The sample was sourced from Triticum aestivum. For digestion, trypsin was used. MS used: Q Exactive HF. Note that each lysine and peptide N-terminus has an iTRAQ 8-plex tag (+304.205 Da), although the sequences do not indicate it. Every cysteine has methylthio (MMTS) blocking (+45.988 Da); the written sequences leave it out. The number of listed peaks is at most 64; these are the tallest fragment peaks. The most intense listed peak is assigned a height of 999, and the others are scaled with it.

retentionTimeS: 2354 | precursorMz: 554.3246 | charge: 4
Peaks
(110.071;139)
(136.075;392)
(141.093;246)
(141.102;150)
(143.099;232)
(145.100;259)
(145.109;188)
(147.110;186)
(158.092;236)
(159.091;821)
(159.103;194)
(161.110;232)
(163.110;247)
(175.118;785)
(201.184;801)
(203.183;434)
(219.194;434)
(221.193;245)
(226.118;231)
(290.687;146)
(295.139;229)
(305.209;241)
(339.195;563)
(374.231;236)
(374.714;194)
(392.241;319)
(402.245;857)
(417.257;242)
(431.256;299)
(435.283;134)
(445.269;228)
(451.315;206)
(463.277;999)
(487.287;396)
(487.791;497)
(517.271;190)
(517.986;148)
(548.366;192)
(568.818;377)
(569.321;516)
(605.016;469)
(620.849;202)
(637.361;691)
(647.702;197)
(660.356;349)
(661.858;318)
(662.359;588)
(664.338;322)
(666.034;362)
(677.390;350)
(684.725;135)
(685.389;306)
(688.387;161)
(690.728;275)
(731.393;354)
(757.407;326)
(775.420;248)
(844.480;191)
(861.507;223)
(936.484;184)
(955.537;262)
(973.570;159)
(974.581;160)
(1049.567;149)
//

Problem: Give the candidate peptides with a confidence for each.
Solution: TRDAILSGKFDQVR
Estimated confidence: near certain

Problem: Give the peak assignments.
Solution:
m/z 158.09: y1-NH3
m/z 175.12: y1
m/z 305.21: tag ion
m/z 339.20: b3^2+
m/z 374.71: b4^2+
m/z 402.25: y3
m/z 431.26: b5^2+
m/z 517.27: y4
m/z 568.82: y7-NH3^2+
m/z 569.32: y7-NH3^2+ M+1
m/z 605.02: b11^3+
m/z 620.85: y8^2+
m/z 647.70: b12^3+
m/z 660.36: b3-NH3
m/z 664.34: y5
m/z 677.39: b3
m/z 731.39: b4-NH3
m/z 844.48: b5-NH3
m/z 861.51: b5
m/z 974.58: b6

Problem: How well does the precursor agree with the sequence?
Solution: Against the calculated m/z of 554.3258, the error is -2.2 ppm.

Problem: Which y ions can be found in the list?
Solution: y1, y3, y4, y5 and y8.